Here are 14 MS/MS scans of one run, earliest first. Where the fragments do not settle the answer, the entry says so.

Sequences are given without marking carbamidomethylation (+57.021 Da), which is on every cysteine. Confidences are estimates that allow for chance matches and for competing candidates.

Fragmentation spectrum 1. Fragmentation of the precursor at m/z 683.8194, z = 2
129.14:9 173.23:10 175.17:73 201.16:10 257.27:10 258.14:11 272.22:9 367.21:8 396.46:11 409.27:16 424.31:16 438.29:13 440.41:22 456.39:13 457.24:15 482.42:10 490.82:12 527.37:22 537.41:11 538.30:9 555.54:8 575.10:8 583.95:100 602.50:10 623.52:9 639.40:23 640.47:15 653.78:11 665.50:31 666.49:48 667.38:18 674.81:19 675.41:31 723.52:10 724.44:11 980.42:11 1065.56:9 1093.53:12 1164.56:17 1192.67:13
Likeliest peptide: unknown

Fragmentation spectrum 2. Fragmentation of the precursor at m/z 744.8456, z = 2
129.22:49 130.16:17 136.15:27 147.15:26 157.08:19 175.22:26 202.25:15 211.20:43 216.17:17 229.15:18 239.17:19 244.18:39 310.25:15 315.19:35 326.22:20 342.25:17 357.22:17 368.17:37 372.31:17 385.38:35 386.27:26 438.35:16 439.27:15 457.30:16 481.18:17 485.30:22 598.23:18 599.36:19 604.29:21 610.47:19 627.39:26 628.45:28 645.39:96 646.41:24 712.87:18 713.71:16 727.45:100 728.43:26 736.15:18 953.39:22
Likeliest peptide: no reliable match

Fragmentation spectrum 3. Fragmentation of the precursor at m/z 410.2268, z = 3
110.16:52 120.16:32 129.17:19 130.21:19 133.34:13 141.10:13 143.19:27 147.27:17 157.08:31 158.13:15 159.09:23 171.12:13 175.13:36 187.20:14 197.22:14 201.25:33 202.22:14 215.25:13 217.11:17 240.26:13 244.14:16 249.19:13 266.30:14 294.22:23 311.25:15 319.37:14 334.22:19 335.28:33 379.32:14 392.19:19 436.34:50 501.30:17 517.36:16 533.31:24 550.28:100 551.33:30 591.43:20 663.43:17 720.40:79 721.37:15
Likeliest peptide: not identified

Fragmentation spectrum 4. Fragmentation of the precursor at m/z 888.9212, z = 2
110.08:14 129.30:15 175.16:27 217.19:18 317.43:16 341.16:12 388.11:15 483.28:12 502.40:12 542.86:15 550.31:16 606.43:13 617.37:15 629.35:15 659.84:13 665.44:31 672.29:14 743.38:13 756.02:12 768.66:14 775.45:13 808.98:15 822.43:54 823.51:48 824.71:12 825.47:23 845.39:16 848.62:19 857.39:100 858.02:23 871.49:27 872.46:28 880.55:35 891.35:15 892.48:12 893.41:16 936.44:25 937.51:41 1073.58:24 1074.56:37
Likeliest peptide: ALGEM[Oxidation]SVHNPAASSFSR
Confidence: 70%
Close rivals: nothing close
What each peak is:
110.08 14 immonium H
129.30 15 ?
175.16 27 y1
217.19 18 ?
317.43 16 ?
341.16 12 ?
388.11 15 ?
483.28 12 ?
502.40 12 ?
542.86 15 ?
550.31 16 ?
606.43 13 ?
617.37 15 ?
629.35 15 ?
659.84 13 ?
665.44 31 ?
672.29 14 ?
743.38 13 ?
756.02 12 ?
768.66 14 y14 2+
775.45 13 ?
808.98 15 ?
822.43 54 y8
823.51 48 ?
824.71 12 ?
825.47 23 ?
845.39 16 ?
848.62 19 ?
857.39 100 ?
858.02 23 ?
871.49 27 ?
872.46 28 ?
880.55 35 ?
891.35 15 ?
892.48 12 ?
893.41 16 ?
936.44 25 y9
937.51 41 b9-H2O
1073.58 24 y10
1074.56 37 ?

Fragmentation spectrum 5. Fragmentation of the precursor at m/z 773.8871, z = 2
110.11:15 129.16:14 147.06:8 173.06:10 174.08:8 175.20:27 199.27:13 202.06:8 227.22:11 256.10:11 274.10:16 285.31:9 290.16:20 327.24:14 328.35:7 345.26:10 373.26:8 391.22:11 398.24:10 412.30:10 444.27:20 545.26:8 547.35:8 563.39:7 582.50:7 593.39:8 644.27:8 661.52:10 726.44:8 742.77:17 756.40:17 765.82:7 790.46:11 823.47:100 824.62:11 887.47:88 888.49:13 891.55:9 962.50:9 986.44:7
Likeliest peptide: no reliable match

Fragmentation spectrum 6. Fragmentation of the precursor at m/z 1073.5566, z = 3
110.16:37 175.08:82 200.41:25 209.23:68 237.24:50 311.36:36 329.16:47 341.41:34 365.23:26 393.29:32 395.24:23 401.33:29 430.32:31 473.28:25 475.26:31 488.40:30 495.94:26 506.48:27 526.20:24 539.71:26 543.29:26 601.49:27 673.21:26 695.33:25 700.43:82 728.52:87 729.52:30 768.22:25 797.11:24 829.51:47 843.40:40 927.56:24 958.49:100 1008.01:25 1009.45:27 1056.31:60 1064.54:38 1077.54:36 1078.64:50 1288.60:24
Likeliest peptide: not identified

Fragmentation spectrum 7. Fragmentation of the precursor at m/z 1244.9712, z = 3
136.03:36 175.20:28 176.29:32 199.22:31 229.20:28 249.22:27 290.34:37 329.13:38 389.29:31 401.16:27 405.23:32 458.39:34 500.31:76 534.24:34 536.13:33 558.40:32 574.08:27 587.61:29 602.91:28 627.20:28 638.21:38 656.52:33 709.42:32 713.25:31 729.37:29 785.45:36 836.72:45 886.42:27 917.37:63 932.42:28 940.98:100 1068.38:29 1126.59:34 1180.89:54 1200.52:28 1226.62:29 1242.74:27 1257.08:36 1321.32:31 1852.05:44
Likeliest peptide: no peptide assigned

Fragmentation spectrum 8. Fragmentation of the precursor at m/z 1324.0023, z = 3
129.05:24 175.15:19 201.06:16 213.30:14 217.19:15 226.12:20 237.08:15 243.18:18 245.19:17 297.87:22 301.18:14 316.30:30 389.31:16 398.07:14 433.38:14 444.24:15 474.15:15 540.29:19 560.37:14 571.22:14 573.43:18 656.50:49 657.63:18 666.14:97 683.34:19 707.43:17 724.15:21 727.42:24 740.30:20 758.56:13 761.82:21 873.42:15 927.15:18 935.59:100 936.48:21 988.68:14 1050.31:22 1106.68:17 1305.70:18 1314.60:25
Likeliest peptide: unassigned

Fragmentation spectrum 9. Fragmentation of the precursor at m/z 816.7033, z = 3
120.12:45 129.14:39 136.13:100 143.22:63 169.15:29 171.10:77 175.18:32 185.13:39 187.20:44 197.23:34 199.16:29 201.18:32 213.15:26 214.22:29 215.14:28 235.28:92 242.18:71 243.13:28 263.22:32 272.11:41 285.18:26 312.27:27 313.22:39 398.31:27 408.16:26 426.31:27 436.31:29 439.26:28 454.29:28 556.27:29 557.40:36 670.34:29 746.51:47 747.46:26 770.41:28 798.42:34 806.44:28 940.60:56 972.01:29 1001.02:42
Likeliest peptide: unknown

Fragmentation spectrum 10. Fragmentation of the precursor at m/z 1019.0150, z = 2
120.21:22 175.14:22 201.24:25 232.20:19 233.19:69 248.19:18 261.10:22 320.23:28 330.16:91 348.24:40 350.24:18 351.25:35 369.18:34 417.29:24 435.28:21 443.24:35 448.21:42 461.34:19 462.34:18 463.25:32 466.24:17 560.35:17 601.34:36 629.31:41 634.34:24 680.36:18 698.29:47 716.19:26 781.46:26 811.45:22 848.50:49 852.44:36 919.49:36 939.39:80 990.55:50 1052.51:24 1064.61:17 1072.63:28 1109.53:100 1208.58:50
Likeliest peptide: unknown

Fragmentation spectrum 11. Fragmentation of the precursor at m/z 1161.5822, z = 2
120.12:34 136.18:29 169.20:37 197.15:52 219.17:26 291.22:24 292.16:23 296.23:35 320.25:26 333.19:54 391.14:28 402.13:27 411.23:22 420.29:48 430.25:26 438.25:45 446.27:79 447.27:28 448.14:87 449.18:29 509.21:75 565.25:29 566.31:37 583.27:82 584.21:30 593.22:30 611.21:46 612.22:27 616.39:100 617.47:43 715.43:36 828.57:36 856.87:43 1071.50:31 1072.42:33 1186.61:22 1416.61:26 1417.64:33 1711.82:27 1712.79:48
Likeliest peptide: unassigned

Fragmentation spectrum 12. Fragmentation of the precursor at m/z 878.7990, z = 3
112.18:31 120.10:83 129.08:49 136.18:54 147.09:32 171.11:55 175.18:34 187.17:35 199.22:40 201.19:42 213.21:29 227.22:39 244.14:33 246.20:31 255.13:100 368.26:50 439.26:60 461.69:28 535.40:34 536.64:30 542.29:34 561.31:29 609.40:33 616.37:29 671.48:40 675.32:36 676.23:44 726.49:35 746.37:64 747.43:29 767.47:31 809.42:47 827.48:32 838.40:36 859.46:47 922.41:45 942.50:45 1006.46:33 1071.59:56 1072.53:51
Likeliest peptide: not identified

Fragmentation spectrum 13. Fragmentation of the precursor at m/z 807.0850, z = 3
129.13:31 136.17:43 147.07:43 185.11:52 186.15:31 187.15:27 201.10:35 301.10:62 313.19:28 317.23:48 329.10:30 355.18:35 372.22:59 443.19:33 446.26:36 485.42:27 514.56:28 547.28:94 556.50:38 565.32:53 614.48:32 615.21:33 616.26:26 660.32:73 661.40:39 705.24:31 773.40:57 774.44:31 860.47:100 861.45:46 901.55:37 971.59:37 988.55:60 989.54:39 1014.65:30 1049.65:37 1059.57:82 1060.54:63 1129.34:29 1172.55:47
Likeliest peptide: no peptide assigned

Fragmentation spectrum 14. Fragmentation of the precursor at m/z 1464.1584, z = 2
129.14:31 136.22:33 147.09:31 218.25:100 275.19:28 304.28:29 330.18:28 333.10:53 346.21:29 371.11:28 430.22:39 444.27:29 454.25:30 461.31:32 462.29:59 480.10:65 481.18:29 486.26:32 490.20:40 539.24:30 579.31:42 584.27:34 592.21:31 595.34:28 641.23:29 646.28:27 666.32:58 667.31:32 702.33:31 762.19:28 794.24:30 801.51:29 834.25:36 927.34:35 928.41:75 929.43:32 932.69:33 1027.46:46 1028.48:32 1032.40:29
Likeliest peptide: none found

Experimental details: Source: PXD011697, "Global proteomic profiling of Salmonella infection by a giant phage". Sample details: organism: Salmonella enterica serovar Typhimurium; material: cells; medium: M9CA medium with glucose. Protease used: trypsin. MS used: Orbitrap Fusion Lumos. Low-resolution MS/MS; allow 0.5 m/z on fragment masses.